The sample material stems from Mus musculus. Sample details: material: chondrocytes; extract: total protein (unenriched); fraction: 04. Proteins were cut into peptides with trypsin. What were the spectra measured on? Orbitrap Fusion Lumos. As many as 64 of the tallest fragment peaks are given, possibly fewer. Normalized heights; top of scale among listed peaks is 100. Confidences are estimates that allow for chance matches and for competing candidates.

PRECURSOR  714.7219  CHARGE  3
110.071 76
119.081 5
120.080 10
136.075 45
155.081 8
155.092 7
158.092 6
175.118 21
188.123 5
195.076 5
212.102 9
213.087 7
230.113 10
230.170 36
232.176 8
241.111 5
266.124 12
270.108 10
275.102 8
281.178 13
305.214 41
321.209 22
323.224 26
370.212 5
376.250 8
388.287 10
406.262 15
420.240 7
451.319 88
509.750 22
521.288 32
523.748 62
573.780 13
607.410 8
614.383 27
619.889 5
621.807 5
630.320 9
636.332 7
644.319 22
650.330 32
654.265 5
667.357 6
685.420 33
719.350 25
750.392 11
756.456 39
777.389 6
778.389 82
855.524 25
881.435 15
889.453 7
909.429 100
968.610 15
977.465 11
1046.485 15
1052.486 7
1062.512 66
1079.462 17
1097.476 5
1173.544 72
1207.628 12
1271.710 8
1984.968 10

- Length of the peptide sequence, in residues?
  13 residues in total.

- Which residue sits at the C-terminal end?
  Lysine, symbol K.

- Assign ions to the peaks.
  451.319 is y1 +K(+304.21), 614.383 is y2 +Y, 685.420 is y3 +A, 756.456 is y4 +A, 855.524 is y5 +V, 968.610 is y6 +L, 406.262 is b1 +(+304.21)-T, 521.288 is b2 +N(+0.98), 650.330 is b3 +E, 778.389 is b4 +Q, 909.429 is b5 +M, 1046.485 is b6 +H, 523.748 is b6^2, 644.319 is b8^2 +QL, 750.392 is a4, 881.435 is a5, 266.124 is internal HQ, 110.071 is immonium H, 136.075 is immonium Y, 305.214 is cleaved tag

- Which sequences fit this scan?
  (+304.21)-TN(+0.98)EQMHQLVAAYK(+304.21)
P(correct): 99%
Other contenders: n/a

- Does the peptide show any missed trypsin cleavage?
  No site was missed.

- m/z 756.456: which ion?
  m/z 756.456 is assigned as y4, that is, the last 4 residues (AAYK), charge 1+.

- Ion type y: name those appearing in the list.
  y1, y2, y3, y4, y5 and y6.